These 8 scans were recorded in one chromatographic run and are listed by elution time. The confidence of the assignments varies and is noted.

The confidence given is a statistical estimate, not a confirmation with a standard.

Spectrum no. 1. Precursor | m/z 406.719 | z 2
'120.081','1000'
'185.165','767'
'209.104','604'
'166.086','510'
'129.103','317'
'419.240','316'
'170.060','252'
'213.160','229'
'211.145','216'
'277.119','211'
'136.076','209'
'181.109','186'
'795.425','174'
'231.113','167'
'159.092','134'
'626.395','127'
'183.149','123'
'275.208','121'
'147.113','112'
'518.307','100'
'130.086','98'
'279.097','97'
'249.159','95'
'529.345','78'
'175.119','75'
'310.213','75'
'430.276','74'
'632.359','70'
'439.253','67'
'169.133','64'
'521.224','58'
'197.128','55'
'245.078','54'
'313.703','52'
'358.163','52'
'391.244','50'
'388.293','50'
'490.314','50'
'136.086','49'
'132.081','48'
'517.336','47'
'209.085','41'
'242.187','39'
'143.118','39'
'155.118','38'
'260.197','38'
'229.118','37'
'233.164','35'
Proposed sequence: HAPLVEF (confidence 0.90)
Peak assignments:
'120.081','1000' imm(F)
'185.165','767' ?
'209.104','604' b2
'166.086','510' y1
'129.103','317' ?
'419.240','316' b4
'170.060','252' ?
'213.160','229' ?
'211.145','216' ?
'277.119','211' y2-H2O
'136.076','209' ?
'181.109','186' a2
'795.425','174' ?
'231.113','167' ?
'159.092','134' ?
'626.395','127' ?
'183.149','123' ?
'275.208','121' ?
'147.113','112' ?
'518.307','100' b5
'130.086','98' ?
'279.097','97' ?
'249.159','95' ?
'529.345','78' ?
'175.119','75' ?
'310.213','75' internal-PLV
'430.276','74' ?
'632.359','70' ?
'439.253','67' internal-PLVE
'169.133','64' ?
'521.224','58' ?
'197.128','55' ?
'245.078','54' ?
'313.703','52' ?
'358.163','52' ?
'391.244','50' a4
'388.293','50' ?
'490.314','50' a5
'136.086','49' ?
'132.081','48' ?
'517.336','47' ?
'209.085','41' ?
'242.187','39' ?
'143.118','39' ?
'155.118','38' ?
'260.197','38' ?
'229.118','37' ?
'233.164','35' ?

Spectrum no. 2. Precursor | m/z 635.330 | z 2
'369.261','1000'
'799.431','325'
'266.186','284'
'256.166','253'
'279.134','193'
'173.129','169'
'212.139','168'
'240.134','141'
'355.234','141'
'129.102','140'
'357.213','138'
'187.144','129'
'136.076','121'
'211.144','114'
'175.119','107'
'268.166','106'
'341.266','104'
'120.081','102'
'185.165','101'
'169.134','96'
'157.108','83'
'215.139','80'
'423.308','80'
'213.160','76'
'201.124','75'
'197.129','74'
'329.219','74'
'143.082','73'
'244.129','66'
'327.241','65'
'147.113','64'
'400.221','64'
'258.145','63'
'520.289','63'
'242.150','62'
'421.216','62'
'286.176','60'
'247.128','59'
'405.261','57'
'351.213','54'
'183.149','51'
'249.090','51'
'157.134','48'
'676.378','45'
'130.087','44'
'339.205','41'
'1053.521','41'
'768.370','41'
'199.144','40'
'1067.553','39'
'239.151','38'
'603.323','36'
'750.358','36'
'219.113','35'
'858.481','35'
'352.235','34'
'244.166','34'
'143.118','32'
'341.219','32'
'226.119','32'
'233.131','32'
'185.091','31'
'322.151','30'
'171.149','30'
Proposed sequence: AALPSHVVTM(ox)LD (confidence 0.35)
Peak assignments:
'369.261','1000' ?
'799.431','325' ?
'266.186','284' ?
'256.166','253' b3
'279.134','193' ?
'173.129','169' ?
'212.139','168' ?
'240.134','141' ?
'355.234','141' ?
'129.102','140' ?
'357.213','138' ?
'187.144','129' ?
'136.076','121' ?
'211.144','114' ?
'175.119','107' ?
'268.166','106' ?
'341.266','104' ?
'120.081','102' ?
'185.165','101' ?
'169.134','96' ?
'157.108','83' ?
'215.139','80' ?
'423.308','80' ?
'213.160','76' ?
'201.124','75' ?
'197.129','74' ?
'329.219','74' ?
'143.082','73' b2
'244.129','66' ?
'327.241','65' ?
'147.113','64' ?
'400.221','64' ?
'258.145','63' ?
'520.289','63' ?
'242.150','62' ?
'421.216','62' ?
'286.176','60' ?
'247.128','59' y2
'405.261','57' ?
'351.213','54' ?
'183.149','51' ?
'249.090','51' ?
'157.134','48' ?
'676.378','45' b7
'130.087','44' ?
'339.205','41' ?
'1053.521','41' ?
'768.370','41' ?
'199.144','40' ?
'1067.553','39' ?
'239.151','38' ?
'603.323','36' ?
'750.358','36' ?
'219.113','35' ?
'858.481','35' b9-H2O
'352.235','34' ?
'244.166','34' ?
'143.118','32' ?
'341.219','32' ?
'226.119','32' ?
'233.131','32' ?
'185.091','31' ?
'322.151','30' ?
'171.149','30' ?

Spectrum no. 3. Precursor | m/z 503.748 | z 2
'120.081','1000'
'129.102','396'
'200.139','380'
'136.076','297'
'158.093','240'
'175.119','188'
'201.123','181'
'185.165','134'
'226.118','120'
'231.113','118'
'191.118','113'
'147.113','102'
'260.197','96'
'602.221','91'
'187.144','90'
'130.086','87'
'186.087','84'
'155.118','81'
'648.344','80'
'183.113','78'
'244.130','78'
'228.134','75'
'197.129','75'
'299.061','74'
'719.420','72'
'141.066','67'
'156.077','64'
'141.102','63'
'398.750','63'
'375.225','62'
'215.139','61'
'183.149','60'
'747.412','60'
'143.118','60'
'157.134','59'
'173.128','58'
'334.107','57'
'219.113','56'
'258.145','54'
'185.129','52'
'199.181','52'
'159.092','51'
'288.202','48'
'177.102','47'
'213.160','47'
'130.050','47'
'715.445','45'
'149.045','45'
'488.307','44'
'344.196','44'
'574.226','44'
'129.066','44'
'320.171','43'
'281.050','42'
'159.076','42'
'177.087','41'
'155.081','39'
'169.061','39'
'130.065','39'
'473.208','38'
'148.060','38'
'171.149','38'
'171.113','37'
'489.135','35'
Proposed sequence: NASDMIDKL (confidence 0.60)
Peak assignments:
'120.081','1000' ?
'129.102','396' ?
'200.139','380' ?
'136.076','297' ?
'158.093','240' a2
'175.119','188' ?
'201.123','181' ?
'185.165','134' ?
'226.118','120' ?
'231.113','118' ?
'191.118','113' ?
'147.113','102' ?
'260.197','96' y2
'602.221','91' ?
'187.144','90' ?
'130.086','87' ?
'186.087','84' b2
'155.118','81' ?
'648.344','80' ?
'183.113','78' ?
'244.130','78' ?
'228.134','75' ?
'197.129','75' ?
'299.061','74' ?
'719.420','72' ?
'141.066','67' ?
'156.077','64' ?
'141.102','63' ?
'398.750','63' ?
'375.225','62' y3
'215.139','61' ?
'183.149','60' ?
'747.412','60' ?
'143.118','60' ?
'157.134','59' ?
'173.128','58' ?
'334.107','57' ?
'219.113','56' ?
'258.145','54' ?
'185.129','52' ?
'199.181','52' ?
'159.092','51' ?
'288.202','48' ?
'177.102','47' ?
'213.160','47' ?
'130.050','47' ?
'715.445','45' ?
'149.045','45' ?
'488.307','44' y4
'344.196','44' ?
'574.226','44' ?
'129.066','44' ?
'320.171','43' ?
'281.050','42' ?
'159.076','42' ?
'177.087','41' ?
'155.081','39' ?
'169.061','39' b2-NH3
'130.065','39' ?
'473.208','38' ?
'148.060','38' ?
'171.149','38' ?
'171.113','37' ?
'489.135','35' ?

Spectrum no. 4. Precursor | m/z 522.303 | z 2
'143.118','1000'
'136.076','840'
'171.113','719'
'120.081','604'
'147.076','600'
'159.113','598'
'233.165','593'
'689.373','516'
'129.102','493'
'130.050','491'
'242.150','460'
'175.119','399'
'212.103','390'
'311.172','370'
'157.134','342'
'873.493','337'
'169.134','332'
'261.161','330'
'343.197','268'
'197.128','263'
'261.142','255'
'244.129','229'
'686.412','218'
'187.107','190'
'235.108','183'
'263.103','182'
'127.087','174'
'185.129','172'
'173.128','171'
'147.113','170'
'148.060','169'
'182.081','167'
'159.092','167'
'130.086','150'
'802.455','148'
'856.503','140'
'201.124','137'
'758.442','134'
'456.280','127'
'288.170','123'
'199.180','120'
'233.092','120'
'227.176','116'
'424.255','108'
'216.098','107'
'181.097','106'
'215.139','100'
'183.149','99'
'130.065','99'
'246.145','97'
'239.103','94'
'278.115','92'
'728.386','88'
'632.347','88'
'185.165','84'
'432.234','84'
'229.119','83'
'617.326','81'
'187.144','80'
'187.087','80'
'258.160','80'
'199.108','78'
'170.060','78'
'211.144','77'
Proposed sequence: AVALGTVAWR (confidence 0.99)
Peak assignments:
'143.118','1000' a2
'136.076','840' ?
'171.113','719' b2
'120.081','604' ?
'147.076','600' ?
'159.113','598' ?
'233.165','593' ?
'689.373','516' y6
'129.102','493' ?
'130.050','491' ?
'242.150','460' b3
'175.119','399' y1
'212.103','390' ?
'311.172','370' ?
'157.134','342' ?
'873.493','337' y8
'169.134','332' ?
'261.161','330' ?
'343.197','268' internal-ALGT
'197.128','263' ?
'261.142','255' ?
'244.129','229' ?
'686.412','218' ?
'187.107','190' ?
'235.108','183' ?
'263.103','182' ?
'127.087','174' ?
'185.129','172' ?
'173.128','171' ?
'147.113','170' ?
'148.060','169' ?
'182.081','167' ?
'159.092','167' imm(W)
'130.086','150' ?
'802.455','148' y7
'856.503','140' ?
'201.124','137' ?
'758.442','134' ?
'456.280','127' ?
'288.170','123' ?
'199.180','120' ?
'233.092','120' ?
'227.176','116' ?
'424.255','108' ?
'216.098','107' ?
'181.097','106' ?
'215.139','100' ?
'183.149','99' ?
'130.065','99' ?
'246.145','97' ?
'239.103','94' ?
'278.115','92' ?
'728.386','88' ?
'632.347','88' y5
'185.165','84' ?
'432.234','84' y3
'229.119','83' ?
'617.326','81' ?
'187.144','80' ?
'187.087','80' ?
'258.160','80' ?
'199.108','78' ?
'170.060','78' ?
'211.144','77' ?

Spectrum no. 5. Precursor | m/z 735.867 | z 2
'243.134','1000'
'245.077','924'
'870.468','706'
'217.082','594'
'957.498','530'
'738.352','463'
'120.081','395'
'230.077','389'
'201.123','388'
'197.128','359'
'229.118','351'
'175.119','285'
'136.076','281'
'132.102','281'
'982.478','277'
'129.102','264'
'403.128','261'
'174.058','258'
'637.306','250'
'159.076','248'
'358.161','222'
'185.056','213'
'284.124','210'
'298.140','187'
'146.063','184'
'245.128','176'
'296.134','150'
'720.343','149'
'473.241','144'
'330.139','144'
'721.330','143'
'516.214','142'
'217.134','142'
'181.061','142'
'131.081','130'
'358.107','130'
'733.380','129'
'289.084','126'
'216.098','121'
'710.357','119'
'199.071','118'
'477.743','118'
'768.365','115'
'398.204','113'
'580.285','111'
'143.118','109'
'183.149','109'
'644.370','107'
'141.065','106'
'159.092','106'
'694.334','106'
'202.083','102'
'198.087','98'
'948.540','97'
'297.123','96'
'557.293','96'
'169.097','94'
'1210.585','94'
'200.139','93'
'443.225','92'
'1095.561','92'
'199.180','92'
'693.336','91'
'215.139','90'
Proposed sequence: ASGNLGHTPFLDEL (confidence 0.98)
Peak assignments:
'243.134','1000' y2-H2O
'245.077','924' ?
'870.468','706' ?
'217.082','594' ?
'957.498','530' ?
'738.352','463' b8
'120.081','395' imm(F)
'230.077','389' ?
'201.123','388' ?
'197.128','359' ?
'229.118','351' ?
'175.119','285' ?
'136.076','281' ?
'132.102','281' y1
'982.478','277' b10
'129.102','264' ?
'403.128','261' ?
'174.058','258' ?
'637.306','250' b7
'159.076','248' b2
'358.161','222' y3-H2O
'185.056','213' ?
'284.124','210' ?
'298.140','187' ?
'146.063','184' ?
'245.128','176' ?
'296.134','150' internal-GHT
'720.343','149' b8-H2O
'473.241','144' internal-PFLD
'330.139','144' b4
'721.330','143' b8-NH3
'516.214','142' ?
'217.134','142' ?
'181.061','142' ?
'131.081','130' a2
'358.107','130' ?
'733.380','129' y6
'289.084','126' ?
'216.098','121' b3
'710.357','119' a8
'199.071','118' ?
'477.743','118' ?
'768.365','115' ?
'398.204','113' ?
'580.285','111' ?
'143.118','109' ?
'183.149','109' ?
'644.370','107' ?
'141.065','106' b2-H2O
'159.092','106' ?
'694.334','106' ?
'202.083','102' ?
'198.087','98' b3-H2O
'948.540','97' ?
'297.123','96' ?
'557.293','96' ?
'169.097','94' ?
'1210.585','94' b12
'200.139','93' ?
'443.225','92' b5
'1095.561','92' b11
'199.180','92' ?
'693.336','91' ?
'215.139','90' ?

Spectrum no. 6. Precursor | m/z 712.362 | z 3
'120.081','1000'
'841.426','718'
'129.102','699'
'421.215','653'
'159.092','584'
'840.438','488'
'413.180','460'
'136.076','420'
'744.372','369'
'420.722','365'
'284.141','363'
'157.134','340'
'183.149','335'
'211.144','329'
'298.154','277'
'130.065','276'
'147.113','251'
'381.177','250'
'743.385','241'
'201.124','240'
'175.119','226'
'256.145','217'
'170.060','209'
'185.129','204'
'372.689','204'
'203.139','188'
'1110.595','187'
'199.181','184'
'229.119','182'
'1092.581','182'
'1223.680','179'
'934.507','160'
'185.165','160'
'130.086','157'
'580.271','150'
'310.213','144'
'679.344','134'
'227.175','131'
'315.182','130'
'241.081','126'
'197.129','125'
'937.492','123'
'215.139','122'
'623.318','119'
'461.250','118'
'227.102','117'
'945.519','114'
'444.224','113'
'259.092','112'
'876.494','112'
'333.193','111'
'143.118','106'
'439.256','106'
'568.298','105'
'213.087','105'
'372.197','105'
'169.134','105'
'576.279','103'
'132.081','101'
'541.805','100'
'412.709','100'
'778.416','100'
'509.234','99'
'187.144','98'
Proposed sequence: WKPWEPLVEEPPAN(deam)QWK (confidence 0.75) / WKPWEPLVEEPPANQWK isolated at M+1 (confidence 0.15)
Deamidation and a 13C precursor both add about 1 Da.
Peak assignments (best match):
'120.081','1000' ?
'841.426','718' y7
'129.102','699' y1-H2O
'421.215','653' y7 2+
'159.092','584' imm(W)
'840.438','488' ?
'413.180','460' internal-PWE
'136.076','420' ?
'744.372','369' y6
'420.722','365' ?
'284.141','363' ?
'157.134','340' ?
'183.149','335' ?
'211.144','329' ?
'298.154','277' b2-NH3
'130.065','276' ?
'147.113','251' y1
'381.177','250' internal-PPAN(deam)
'743.385','241' ?
'201.124','240' ?
'175.119','226' ?
'256.145','217' ?
'170.060','209' ?
'185.129','204' ?
'372.689','204' y6 2+
'203.139','188' ?
'1110.595','187' ?
'199.181','184' ?
'229.119','182' ?
'1092.581','182' ?
'1223.680','179' ?
'934.507','160' ?
'185.165','160' ?
'130.086','157' y1-NH3
'580.271','150' ?
'310.213','144' internal-PLV
'679.344','134' ?
'227.175','131' ?
'315.182','130' b2
'241.081','126' ?
'197.129','125' ?
'937.492','123' b7
'215.139','122' ?
'623.318','119' internal-PWEPL
'461.250','118' y3
'227.102','117' ?
'945.519','114' ?
'444.224','113' y3-NH3
'259.092','112' ?
'876.494','112' ?
'333.193','111' y2
'143.118','106' ?
'439.256','106' internal-EPLV
'568.298','105' internal-PLVEE
'213.087','105' ?
'372.197','105' ?
'169.134','105' ?
'576.279','103' y4
'132.081','101' ?
'541.805','100' ?
'412.709','100' b6 2+
'778.416','100' ?
'509.234','99' internal-PPAN(deam)Q
'187.144','98' ?

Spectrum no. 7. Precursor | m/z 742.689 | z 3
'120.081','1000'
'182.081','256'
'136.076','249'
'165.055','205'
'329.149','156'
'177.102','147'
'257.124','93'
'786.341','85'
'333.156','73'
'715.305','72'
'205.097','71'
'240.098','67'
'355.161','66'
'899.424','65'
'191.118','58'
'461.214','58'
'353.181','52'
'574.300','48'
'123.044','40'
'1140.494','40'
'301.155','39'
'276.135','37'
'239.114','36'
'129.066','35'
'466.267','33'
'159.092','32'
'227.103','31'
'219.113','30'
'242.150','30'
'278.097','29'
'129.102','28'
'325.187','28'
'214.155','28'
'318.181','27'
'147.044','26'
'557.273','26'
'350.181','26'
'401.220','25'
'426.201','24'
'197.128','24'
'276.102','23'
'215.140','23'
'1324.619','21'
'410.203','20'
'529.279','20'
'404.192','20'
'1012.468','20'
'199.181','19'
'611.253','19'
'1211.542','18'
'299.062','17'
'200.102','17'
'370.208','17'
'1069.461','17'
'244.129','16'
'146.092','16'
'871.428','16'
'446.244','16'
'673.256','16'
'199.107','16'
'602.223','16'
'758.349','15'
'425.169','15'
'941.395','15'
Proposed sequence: GFQQILAGEYDHLPEQAFY (confidence 0.90)
Peak assignments:
'120.081','1000' imm(F)
'182.081','256' y1
'136.076','249' imm(Y)
'165.055','205' ?
'329.149','156' y2
'177.102','147' a2
'257.124','93' internal-QQ
'786.341','85' ?
'333.156','73' b3
'715.305','72' ?
'205.097','71' b2
'240.098','67' ?
'355.161','66' internal-PEQ
'899.424','65' ?
'191.118','58' internal-AF-CO
'461.214','58' b4
'353.181','52' ?
'574.300','48' b5
'123.044','40' ?
'1140.494','40' ?
'301.155','39' ?
'276.135','37' internal-FQ
'239.114','36' ?
'129.066','35' internal-AG
'466.267','33' ?
'159.092','32' ?
'227.103','31' internal-PE
'219.113','30' internal-AF
'242.150','30' internal-QI
'278.097','29' ?
'129.102','28' ?
'325.187','28' ?
'214.155','28' internal-QI-CO
'318.181','27' ?
'147.044','26' ?
'557.273','26' b5-NH3
'350.181','26' ?
'401.220','25' ?
'426.201','24' internal-PEQA
'197.128','24' ?
'276.102','23' ?
'215.140','23' ?
'1324.619','21' ?
'410.203','20' ?
'529.279','20' ?
'404.192','20' internal-FQQ
'1012.468','20' ?
'199.181','19' ?
'611.253','19' ?
'1211.542','18' ?
'299.062','17' ?
'200.102','17' internal-QA
'370.208','17' internal-QQI
'1069.461','17' ?
'244.129','16' ?
'146.092','16' ?
'871.428','16' ?
'446.244','16' ?
'673.256','16' ?
'199.107','16' internal-PE-CO
'602.223','16' ?
'758.349','15' ?
'425.169','15' ?
'941.395','15' ?

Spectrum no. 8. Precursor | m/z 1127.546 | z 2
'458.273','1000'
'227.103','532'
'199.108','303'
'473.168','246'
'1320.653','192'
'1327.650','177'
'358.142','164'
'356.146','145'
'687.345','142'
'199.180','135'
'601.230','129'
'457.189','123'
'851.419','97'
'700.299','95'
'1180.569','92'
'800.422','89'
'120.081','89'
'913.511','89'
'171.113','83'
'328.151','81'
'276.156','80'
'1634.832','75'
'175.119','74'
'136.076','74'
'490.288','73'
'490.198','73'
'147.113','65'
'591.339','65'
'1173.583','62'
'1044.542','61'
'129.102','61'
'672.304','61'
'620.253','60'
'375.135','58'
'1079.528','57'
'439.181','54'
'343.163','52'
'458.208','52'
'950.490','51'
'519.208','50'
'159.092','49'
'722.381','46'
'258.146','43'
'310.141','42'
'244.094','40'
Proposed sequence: TPEEYSQVFEMLLGGDPSVR (confidence 0.90)
Peak assignments:
'458.273','1000' y4
'227.103','532' internal-PE
'199.108','303' b2
'473.168','246' ?
'1320.653','192' y12
'1327.650','177' ?
'358.142','164' ?
'356.146','145' internal-PEE
'687.345','142' y7
'199.180','135' ?
'601.230','129' ?
'457.189','123' b4
'851.419','97' ?
'700.299','95' ?
'1180.569','92' ?
'800.422','89' y8
'120.081','89' imm(F)
'913.511','89' y9
'171.113','83' a2
'328.151','81' b3
'276.156','80' ?
'1634.832','75' y15
'175.119','74' y1
'136.076','74' imm(Y)
'490.288','73' ?
'490.198','73' ?
'147.113','65' ?
'591.339','65' ?
'1173.583','62' y11
'1044.542','61' y10
'129.102','61' ?
'672.304','61' ?
'620.253','60' b5
'375.135','58' ?
'1079.528','57' ?
'439.181','54' b4-H2O
'343.163','52' internal-LGGD
'458.208','52' ?
'950.490','51' ?
'519.208','50' internal-PEEY
'159.092','49' ?
'722.381','46' ?
'258.146','43' ?
'310.141','42' b3-H2O
'244.094','40' ?

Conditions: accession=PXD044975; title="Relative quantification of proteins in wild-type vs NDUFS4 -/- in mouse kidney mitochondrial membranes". Organism: Mus musculus. Sample details: material: kidney mitochondrial membranes; genotype: wild type; health: healthy; time: age 4-5 weeks. Digestion: trypsin. Which instrument and fragmentation? Q Exactive HF and HCD.